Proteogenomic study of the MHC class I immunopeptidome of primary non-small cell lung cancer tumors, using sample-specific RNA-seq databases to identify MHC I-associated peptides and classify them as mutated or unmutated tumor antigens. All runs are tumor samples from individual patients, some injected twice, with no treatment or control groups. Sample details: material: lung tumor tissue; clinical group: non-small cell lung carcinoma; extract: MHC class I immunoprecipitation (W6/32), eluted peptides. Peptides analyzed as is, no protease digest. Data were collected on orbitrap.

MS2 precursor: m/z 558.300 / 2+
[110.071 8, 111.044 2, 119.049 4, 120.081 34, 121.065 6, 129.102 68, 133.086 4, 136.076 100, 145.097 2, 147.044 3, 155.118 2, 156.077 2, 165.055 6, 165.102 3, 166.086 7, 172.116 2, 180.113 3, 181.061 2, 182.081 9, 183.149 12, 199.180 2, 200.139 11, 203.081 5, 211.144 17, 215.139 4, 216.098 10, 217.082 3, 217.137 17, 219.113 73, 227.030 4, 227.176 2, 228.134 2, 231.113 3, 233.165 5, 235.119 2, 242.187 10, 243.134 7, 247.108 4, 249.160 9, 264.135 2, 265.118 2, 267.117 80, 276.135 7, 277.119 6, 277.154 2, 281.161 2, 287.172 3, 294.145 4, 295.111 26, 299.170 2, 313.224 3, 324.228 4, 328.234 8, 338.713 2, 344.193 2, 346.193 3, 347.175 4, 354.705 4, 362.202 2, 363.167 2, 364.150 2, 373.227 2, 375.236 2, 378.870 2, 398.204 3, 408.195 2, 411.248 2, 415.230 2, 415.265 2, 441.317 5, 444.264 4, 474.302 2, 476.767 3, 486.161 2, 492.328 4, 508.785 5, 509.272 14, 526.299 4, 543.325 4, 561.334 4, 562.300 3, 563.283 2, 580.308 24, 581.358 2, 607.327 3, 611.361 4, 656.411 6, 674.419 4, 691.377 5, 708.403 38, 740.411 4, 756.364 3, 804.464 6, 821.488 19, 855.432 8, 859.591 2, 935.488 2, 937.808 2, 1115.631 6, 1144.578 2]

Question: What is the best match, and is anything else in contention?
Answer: YMIKAKSQF
Confidence in the match: 0.99

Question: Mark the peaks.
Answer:
120.081 → F immonium
136.076 → Y immonium
166.086 → y_1
200.139 → internal-KA
216.098 → internal-SQ
242.187 → internal-IK
267.117 → a_2
276.135 → y_2-H2O
277.119 → y_2-NH3
287.172 → internal-AKS
294.145 → y_2
295.111 → b_2
313.224 → internal-IKA
328.234 → internal-KAK
344.193 → internal-KSQ
346.193 → y_6-NH3^2+
354.705 → y_6^2+
363.167 → y_3-H2O
364.150 → y_3-NH3
373.227 → internal-MIK
408.195 → b_3
411.248 → y_7^2+
415.230 → internal-AKSQ
415.265 → internal-KAKS
441.317 → internal-IKAK
444.264 → internal-MIKA
476.767 → y_8^2+
509.272 → y_4
562.300 → y_5-H2O
563.283 → y_5-NH3
580.308 → y_5
607.327 → b_5
691.377 → y_6-NH3
708.403 → y_6
804.464 → y_7-NH3
821.488 → y_7

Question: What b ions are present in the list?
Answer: b2, b3 and b5.

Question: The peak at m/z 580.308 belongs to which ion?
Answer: m/z 580.308 corresponds to y_5, i.e. the last 5 residues (AKSQF), charge 1+.

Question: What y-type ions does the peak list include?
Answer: y1, y2, y4, y5, y6, y7 and y8.

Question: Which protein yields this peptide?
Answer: AP-1 complex subunit mu-1 (AP1M1, Q9BXS5), residues 293 to 301.